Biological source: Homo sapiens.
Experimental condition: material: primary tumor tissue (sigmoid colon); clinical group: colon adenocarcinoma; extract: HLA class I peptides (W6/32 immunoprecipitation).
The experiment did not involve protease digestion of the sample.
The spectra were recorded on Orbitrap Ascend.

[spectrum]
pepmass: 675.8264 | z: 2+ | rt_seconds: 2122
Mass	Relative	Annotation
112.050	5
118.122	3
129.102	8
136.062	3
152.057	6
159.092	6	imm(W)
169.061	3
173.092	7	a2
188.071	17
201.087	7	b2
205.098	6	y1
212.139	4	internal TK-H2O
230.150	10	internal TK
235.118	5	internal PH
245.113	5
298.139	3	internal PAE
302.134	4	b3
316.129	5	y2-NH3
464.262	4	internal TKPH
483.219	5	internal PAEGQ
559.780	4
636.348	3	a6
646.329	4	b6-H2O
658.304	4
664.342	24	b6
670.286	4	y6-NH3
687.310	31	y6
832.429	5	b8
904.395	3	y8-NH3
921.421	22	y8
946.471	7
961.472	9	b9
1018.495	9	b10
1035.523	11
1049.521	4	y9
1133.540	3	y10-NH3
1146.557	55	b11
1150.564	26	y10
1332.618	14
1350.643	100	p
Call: AETKPHPAEGQW [firm]
Chemical formula: C60H87N17O19
Mass error: +1.4 ppm
Backbone bonds with an ion: 8 of 11
From protein: Tapasin-related protein (TAPBPL, Q9BX59)
Location: 19-30
Taxon: Homo sapiens